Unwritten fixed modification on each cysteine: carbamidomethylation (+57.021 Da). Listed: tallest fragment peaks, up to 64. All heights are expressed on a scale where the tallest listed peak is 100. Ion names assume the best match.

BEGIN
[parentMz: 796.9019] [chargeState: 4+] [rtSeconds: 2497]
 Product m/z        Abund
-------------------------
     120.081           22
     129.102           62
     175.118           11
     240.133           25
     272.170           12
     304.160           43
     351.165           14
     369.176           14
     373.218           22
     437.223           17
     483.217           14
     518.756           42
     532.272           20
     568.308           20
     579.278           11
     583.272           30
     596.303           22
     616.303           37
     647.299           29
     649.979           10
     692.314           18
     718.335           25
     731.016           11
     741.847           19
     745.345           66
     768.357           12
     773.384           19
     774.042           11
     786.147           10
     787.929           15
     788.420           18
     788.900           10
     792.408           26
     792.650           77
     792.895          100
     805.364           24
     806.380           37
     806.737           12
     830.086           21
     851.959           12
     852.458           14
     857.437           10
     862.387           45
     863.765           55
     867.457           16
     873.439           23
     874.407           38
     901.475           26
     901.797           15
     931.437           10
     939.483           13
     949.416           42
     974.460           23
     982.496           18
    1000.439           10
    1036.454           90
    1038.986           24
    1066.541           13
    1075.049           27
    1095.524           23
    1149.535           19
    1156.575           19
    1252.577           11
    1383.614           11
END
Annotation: 175.118 y1 +R, 272.170 y2 +P, 373.218 y3 +T, 616.303 y5 +NE, 745.345 y6 +E, 873.439 y7 +K, 437.223 y7++, 518.756 y8++ +Y, 583.272 y9++ +E, 1252.577 y10 +S, 1383.614 y11 +M, 692.314 y11++, 741.847 y12++ +V, 874.407 y14++ +HQ, 974.460 y16++ +SI, 649.979 y16+++, 1038.986 y17++ +E, 1095.524 y18++ +L, 773.384 y19+++ +K, 830.086 y21+++ +AV, 863.765 y22+++ +T, 939.483 y24+++ +NL, 982.496 y25+++ +E, 240.133 b2 +(pyro)-QK, 369.176 b3 +E, 483.217 b4 +N, 596.303 b5 +L, 867.457 b8 +TAV, 787.929 b14++, 851.959 b15++ +Q, 568.308 b15+++, 1075.049 b19++, 1156.575 b20++ +Y, 351.165 b3-H2O, 579.278 b5-NH3, 1066.541 b19-NH3++, 792.408 parent-H2O++++, 792.650 parent-NH3++++, 792.895 parent-NH3++++ isotope, 852.458 b15++ isotope
Candidates:
1. (pyro)-QKENLTAVKLESIHQVMSEYKENETPR [0.99]
Modified residues: cyclisation to pyroglutamate on the N-terminus
Molecular formula: C137H222N38O47S
Intensity explained: 62%
Source protein: Putative ankyrin repeat domain-containing protein 26-like protein (ANKRD26P1, Q6NSI1)
Position in protein: 204-230

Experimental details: The biological material was derived from Homo sapiens. The proteins had been digested by trypsin. Fragmentation type: HCD.